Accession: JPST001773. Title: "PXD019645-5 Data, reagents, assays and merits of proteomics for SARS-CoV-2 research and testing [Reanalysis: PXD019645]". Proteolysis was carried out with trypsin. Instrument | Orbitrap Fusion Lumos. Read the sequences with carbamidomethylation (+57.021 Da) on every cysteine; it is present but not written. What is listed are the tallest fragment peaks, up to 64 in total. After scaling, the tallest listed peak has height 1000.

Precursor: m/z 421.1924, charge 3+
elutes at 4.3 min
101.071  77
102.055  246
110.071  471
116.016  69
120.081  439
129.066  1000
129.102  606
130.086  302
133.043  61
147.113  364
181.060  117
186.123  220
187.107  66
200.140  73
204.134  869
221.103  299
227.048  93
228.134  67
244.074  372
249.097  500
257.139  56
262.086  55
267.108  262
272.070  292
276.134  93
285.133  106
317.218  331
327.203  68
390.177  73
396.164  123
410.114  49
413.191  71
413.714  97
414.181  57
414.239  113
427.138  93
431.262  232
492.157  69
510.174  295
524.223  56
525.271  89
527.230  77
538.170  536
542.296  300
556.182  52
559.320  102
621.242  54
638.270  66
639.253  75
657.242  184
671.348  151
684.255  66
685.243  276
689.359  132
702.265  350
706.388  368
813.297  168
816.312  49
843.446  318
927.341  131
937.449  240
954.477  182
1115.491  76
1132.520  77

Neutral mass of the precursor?
By the relation M = (m/z − 1.00728) × 3, M is 1260.555 Da.

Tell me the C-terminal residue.
Lysine [K].

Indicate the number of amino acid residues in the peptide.
The peptide is 10 residues long.

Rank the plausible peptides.
ECEHFQNLGK (99%)

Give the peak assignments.
101.071 Q immonium, 102.055 a1, 110.071 H immonium, 120.081 F immonium, 129.102 y1-H2O, 130.086 y1-NH3, 133.043 C(cam) immonium, 147.113 y1, 186.123 y2-H2O, 187.107 y2-NH3, 200.140 int(NL-CO), 204.134 y2, 228.134 int(NL), 249.097 int(EH-H2O), 257.139 int(HF-CO), 262.086 a2, 267.108 int(EH), 272.070 b2-H2O, 276.134 int(FQ), 285.133 int(HF), 317.218 y3, 390.177 int(FQN), 413.191 int(HFQ), 413.714 y7-NH3++, 427.138 int(CEH), 431.262 y4, 538.170 b4-H2O, 542.296 y5-NH3, 556.182 b4, 559.320 y5, 685.243 b5-H2O, 689.359 y6-NH3, 706.388 y6, 813.297 b6-H2O, 843.446 y7, 927.341 b7-H2O, 954.477 y8-H2O, 1115.491 y9-NH3, 1132.520 y9